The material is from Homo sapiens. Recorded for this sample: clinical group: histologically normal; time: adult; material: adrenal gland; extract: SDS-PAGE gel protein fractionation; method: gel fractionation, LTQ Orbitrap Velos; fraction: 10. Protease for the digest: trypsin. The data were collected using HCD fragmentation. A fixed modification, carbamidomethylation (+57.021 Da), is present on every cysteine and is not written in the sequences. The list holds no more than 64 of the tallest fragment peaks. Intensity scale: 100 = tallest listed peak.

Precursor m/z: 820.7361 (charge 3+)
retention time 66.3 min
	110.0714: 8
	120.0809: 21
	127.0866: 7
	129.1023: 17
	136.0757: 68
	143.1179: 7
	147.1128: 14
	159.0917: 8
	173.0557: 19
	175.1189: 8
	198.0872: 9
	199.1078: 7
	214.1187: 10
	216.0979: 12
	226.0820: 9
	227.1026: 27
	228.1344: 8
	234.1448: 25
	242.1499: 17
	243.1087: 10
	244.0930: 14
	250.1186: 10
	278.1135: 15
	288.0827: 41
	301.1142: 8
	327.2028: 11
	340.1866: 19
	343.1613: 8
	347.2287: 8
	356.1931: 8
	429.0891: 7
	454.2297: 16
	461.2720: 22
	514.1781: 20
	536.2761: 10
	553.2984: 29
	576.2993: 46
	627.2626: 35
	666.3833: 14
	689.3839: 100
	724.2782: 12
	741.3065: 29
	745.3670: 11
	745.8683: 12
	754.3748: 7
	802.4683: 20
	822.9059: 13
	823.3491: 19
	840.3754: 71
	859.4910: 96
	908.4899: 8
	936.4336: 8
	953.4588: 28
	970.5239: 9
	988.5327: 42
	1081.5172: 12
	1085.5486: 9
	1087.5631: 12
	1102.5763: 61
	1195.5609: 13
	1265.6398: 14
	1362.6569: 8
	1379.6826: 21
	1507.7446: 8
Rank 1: N[Deamidated]GDPELNVIQNYNEGIIDNLSK (99%)
Molecular formula: C105H166N28O40
Monoisotopic mass: 2459.1816 Da
Mass error: +2.0 ppm
Matched intensity: 91%
Species: Homo sapiens
Precursor neutral mass: 2459.186 Da
Order taken from the database: N1-G2, P4-E5
Marked peaks:
* 147.1128 = y1
* 234.1448 = y2
* 347.2287 = y3
* 461.2720 = y4
* 576.2993 = y5
* 689.3839 = y6
* 802.4683 = y7
* 859.4910 = y8
* 988.5327 = y9
* 1102.5763 = y10
* 1265.6398 = y11
* 1379.6826 = y12
* 1507.7446 = y13
* 754.3748 = y13(2+)
* 173.0557 = b2
* 288.0827 = b3
* 514.1781 = b5
* 627.2626 = b6
* 741.3065 = b7
* 840.3754 = b8
* 953.4588 = b9
* 1081.5172 = b10
* 1195.5609 = b11
* 129.1023 = y1-H2O
* 970.5239 = y9-H2O
* 1085.5486 = y10-NH3
* 1362.6569 = y12-NH3
* 745.3670 = y13-H2O(2+)
* 724.2782 = b7-NH3
* 823.3491 = b8-NH3
* 936.4336 = b9-NH3
* 199.1078 = PE-CO internal
* 214.1187 = NV internal
* 216.0979 = NE-CO internal
* 226.0820 = NE-H2O internal
* 227.1026 = PE internal
* 228.1344 = LN internal
* 242.1499 = IQ internal
* 243.1087 = QN internal
* 244.0930 = NE internal
* 250.1186 = NY-CO internal
* 278.1135 = NY internal
* 301.1142 = NEG internal
* 327.2028 = LNV internal
* 340.1866 = PEL internal
* 343.1613 = IDN internal
* 356.1931 = IQN internal
* 454.2297 = PELN internal
* 553.2984 = PELNV internal
* 666.3833 = PELNVI internal
* 136.0757 = imm. Y
* 745.8683 = y13-H2O(2+) isotope